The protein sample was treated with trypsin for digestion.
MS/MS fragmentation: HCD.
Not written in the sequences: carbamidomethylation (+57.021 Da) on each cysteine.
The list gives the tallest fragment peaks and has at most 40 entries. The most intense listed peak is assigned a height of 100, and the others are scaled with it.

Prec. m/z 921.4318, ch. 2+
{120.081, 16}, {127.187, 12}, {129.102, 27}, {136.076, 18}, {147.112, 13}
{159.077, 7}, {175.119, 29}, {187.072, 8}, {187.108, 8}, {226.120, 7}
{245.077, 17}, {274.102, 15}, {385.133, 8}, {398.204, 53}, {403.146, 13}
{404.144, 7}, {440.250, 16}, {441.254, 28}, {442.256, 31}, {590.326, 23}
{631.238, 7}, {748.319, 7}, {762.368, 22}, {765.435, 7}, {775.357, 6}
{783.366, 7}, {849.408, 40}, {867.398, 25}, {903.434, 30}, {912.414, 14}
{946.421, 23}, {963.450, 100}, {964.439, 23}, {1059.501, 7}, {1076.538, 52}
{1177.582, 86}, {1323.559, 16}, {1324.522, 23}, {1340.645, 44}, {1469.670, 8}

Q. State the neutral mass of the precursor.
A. The neutral mass is 1840.849 Da, from (m/z − 1.00728) × 2.

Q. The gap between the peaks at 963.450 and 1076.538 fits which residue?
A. The separation is 113.088, consistent with leucine or isoleucine (L/I) at residue mass 113.084.

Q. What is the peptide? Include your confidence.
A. VSADEYTINSGDNSLTR
ID confidence: 99%
Competing matches: none in contention

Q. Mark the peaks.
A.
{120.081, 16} [?], {127.187, 12} [?], {129.102, 27} [?], {136.076, 18} [imm(Y)], {147.112, 13} [?]
{159.077, 7} [int(SA)], {175.119, 29} [y1+], {187.072, 8} [int(AD)], {187.108, 8} [b2+], {226.120, 7} [?]
{245.077, 17} [int(DE)], {274.102, 15} [int(SAD)], {385.133, 8} [?], {398.204, 53} [?], {403.146, 13} [int(SADE)]
{404.144, 7} [?], {440.250, 16} [?], {441.254, 28} [?], {442.256, 31} [?], {590.326, 23} [y5+]
{631.238, 7} [?], {748.319, 7} [b7-H2O+], {762.368, 22} [y7+], {765.435, 7} [?], {775.357, 6} [?]
{783.366, 7} [?], {849.408, 40} [y8+], {867.398, 25} [?], {903.434, 30} [?], {912.414, 14} [?]
{946.421, 23} [y9-NH3+], {963.450, 100} [y9+], {964.439, 23} [?], {1059.501, 7} [y10-NH3+], {1076.538, 52} [y10+]
{1177.582, 86} [y11+], {1323.559, 16} [?], {1324.522, 23} [?], {1340.645, 44} [y12+], {1469.670, 8} [?]

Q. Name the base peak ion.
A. m/z 963.450 is due to y9+, that is, the last 9 residues (NSGDNSLTR), charge 1+.